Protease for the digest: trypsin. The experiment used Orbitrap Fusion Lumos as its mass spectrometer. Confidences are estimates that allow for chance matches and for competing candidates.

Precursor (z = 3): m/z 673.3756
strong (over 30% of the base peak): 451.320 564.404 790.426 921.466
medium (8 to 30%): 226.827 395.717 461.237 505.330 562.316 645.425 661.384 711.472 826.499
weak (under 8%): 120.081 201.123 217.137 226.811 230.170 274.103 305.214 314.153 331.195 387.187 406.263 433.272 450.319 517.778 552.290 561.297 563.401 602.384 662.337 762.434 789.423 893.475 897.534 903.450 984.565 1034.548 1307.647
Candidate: [TMTpro]-GAEVEMLSADFLK[TMTpro], probability 0.99
Modified residues: a TMTpro tag on the N-terminus and a TMTpro tag on K13
Elemental formula: C78[13C]14H150N16[15N]4O27S
Calculated mass: 2017.1051 Da
Precursor error: -0.1 ppm
Intensity explained: 79%
Bonds covered: 11 of 12
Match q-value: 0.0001
Neutral mass: 2017.105 Da
Residues the ladder does not order: G1-A2
Ions assigned:
120.081 F immonium
201.123 internal LS
274.103 internal SAD
305.214 intact tag
387.187 internal LSAD
433.272 b2
451.320 y1
562.316 b3
564.404 y2
661.384 b4
711.472 y3
762.434 a5
790.426 b5
826.499 y4
893.475 a6
897.534 y5
903.450 b6-H2O
921.466 b6
984.565 y6
1034.548 b7
1307.647 b10